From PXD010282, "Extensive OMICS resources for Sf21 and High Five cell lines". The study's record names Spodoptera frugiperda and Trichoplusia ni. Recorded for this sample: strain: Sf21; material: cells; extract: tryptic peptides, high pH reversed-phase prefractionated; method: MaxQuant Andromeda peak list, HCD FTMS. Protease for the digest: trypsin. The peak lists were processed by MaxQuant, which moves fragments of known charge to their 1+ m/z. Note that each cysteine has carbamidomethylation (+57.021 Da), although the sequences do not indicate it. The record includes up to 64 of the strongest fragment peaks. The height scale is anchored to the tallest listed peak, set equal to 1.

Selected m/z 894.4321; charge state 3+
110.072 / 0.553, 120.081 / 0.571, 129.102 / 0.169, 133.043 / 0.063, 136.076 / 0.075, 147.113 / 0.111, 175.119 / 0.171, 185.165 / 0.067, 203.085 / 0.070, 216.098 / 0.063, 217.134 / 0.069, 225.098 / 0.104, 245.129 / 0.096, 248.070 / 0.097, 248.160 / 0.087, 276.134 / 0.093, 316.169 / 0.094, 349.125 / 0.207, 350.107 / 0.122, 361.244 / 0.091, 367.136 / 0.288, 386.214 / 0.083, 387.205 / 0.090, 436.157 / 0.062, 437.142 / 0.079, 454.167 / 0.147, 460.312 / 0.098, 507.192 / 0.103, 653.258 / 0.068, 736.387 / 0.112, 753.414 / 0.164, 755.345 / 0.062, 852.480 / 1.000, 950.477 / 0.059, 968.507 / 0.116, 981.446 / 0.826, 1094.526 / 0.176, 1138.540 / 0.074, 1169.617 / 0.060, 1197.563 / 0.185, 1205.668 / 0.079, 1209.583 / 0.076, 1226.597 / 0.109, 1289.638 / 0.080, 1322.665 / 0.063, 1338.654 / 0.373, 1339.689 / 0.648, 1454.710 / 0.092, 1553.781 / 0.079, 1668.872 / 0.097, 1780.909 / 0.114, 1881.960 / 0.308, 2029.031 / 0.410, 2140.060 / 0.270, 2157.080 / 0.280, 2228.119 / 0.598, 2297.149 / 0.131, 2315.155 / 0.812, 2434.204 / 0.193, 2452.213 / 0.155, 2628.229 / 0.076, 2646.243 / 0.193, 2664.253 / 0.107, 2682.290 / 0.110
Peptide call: DNHSAQFTNLVDIAGMDVPNRPNR
Conf.: 99%
Modified residues: none | Theoretical neutral mass: 2680.2776 Da | Precursor error: -1.2 ppm | Intensity explained: 69% | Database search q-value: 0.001 | Species: Spodoptera frugiperda | Observed mass: 2680.274 Da | Order not fixed by the main ion series: D1-N2, N9-L10, A14-D17, P19-R21, P22-N23
Marked peaks: 175.119 [y1 +R] | 386.214 [y3 +PN] | 753.414 [y6 +PNR] | 852.480 [y7 +V] | 1226.597 [y11] | 1339.689 [y12 +I] | 1454.710 [y13 +D] | 1553.781 [y14 +V] | 1780.909 [y16 +NL] | 1881.960 [y17 +T] | 2029.031 [y18 +F] | 2157.080 [y19 +Q] | 2228.119 [y20 +A] | 2315.155 [y21 +S] | 2452.213 [y22 +H] | 367.136 [b3 +DNH] | 454.167 [b4 +S] | 653.258 [b6 +AQ] | 736.387 [y6-NH3] | 950.477 [y8-NH3] | 1138.540 [y10-NH3] | 1322.665 [y12-NH3] | 2140.060 [y19-NH3] | 2297.149 [y21-H2O] | 2434.204 [y22-H2O] | 349.125 [b3-H2O] | 350.107 [b3-NH3] | 436.157 [b4-H2O] | 437.142 [b4-NH3] | 507.192 [b5-H2O] | 755.345 [b14-NH3²⁺] | 216.098 [int(TN)] | 225.098 [int(HS)] | 276.134 [int(QF)] | 110.072 [immonium H] | 120.081 [immonium F]